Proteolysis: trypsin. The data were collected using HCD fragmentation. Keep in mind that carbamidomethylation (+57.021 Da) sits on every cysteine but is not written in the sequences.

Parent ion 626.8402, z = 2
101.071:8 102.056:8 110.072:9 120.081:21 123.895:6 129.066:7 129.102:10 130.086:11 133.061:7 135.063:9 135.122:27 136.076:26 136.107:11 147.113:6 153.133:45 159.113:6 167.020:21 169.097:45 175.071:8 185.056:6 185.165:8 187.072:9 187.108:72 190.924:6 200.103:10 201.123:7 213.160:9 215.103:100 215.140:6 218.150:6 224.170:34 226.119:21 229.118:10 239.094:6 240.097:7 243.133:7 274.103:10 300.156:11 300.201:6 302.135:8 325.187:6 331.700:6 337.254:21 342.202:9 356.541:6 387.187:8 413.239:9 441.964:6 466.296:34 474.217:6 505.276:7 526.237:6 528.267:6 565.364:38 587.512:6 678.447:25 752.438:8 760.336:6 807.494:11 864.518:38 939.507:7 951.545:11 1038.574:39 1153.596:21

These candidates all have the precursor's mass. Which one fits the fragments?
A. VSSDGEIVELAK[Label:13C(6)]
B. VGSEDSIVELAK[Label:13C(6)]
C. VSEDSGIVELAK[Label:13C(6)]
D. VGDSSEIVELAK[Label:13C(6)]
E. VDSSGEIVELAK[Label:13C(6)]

The peptide is VDSSGEIVELAK[Label:13C(6)] (E). b and y ions with a match: 10 for A, 8 for B, 8 for C, 8 for D and 13 for E.

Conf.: 0.99
Fragment assignments: 153.133 [y1] | 224.170 [y2] | 337.254 [y3] | 466.296 [y4] | 565.364 [y5] | 678.447 [y6] | 807.494 [y7] | 864.518 [y8] | 951.545 [y9] | 1038.574 [y10] | 1153.596 [y11] | 215.103 [b2] | 302.135 [b3] | 135.122 [y1-H2O] | 136.107 [y1-NH3] | 187.108 [a2] | 175.071 [int. SS] | 185.165 [int. IV-CO] | 187.072 [int. GE] | 201.123 [int. VE-CO] | 213.160 [int. IV] | 215.140 [int. EI-CO] | 229.118 [int. VE] | 243.133 [int. EI] | 274.103 [int. SGE] | 300.156 [int. GEI] | 342.202 [int. EIV] | 387.187 [int. SGEI] | 413.239 [int. VELA] | 102.056 [E immonium]